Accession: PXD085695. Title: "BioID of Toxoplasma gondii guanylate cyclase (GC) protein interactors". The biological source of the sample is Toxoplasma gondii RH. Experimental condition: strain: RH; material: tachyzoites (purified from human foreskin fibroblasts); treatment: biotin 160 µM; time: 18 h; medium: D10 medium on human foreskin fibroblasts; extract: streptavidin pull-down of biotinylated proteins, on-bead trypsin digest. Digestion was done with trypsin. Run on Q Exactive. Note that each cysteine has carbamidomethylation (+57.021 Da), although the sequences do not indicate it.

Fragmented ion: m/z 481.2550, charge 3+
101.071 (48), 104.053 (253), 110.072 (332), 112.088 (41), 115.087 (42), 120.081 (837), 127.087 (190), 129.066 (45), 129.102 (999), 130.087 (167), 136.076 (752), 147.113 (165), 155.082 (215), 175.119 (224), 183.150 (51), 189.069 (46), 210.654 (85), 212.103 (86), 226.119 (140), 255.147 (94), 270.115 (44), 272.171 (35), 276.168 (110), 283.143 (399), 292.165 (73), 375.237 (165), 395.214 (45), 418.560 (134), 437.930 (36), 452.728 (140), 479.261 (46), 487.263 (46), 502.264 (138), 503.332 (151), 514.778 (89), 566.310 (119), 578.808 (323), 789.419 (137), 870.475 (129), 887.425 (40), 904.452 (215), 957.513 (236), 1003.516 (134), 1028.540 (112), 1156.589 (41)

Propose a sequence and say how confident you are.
{"FYKVDGNDKVTR": 0.99}

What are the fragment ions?
175.12,y1
276.17,y2
375.24,y3
503.33,y4
789.42,y7
395.21,y7++
904.45,y8
452.73,y8++
1003.52,y9
502.26,y9++
566.31,y10++
887.43,y8-NH3
283.14,a2
292.17,internal YK
112.09,immonium R-NH3
120.08,immonium F
136.08,immonium Y

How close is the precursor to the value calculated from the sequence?
Theoretical m/z = 481.2527, thus error = +4.9 ppm.

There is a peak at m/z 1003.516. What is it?
Peak at m/z 1003.516, assigned y9: the last 9 residues (VDGNDKVTR), charge 1+.

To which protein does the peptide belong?
Ribosomal-ubiquitin protein RPS27A (BN1205_006260, B9PQ37), residues 105 to 116.